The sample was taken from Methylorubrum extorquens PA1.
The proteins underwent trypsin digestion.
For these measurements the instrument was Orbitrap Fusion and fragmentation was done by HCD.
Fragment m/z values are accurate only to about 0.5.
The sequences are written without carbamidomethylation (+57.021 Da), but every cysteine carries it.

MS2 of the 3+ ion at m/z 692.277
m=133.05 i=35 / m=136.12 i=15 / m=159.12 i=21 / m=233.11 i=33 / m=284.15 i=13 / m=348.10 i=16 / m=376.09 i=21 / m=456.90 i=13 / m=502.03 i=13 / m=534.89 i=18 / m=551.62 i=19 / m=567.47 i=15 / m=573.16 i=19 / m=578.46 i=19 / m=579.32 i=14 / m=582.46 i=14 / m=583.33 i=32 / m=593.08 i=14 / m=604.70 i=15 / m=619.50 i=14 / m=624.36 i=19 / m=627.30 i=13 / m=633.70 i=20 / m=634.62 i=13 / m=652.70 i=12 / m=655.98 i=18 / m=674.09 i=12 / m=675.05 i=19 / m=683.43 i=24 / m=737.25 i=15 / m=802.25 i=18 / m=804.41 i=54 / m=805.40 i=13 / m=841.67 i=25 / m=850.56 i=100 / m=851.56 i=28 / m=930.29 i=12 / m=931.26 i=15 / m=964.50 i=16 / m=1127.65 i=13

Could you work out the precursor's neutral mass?
2073.809 Da, calculated as (m/z − 1.00728) × 3.

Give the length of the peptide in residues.
18 residues in total.

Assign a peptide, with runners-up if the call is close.
* TGGCPEDCAYCPQSAHHK: 0.99

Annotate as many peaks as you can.
y2 (284.15); y7 (804.41); y8 (964.50); y9 (1127.65); y12^2 (737.25); y13^2 (802.25); y14^2 (850.56); y14^3 (567.47); b2 (159.12); b4 (376.09); b11-H2O^2 (627.30); a4 (348.10); y15^2 or b9-H2O (930.29); imm Y (136.12); y7 isotope (805.40)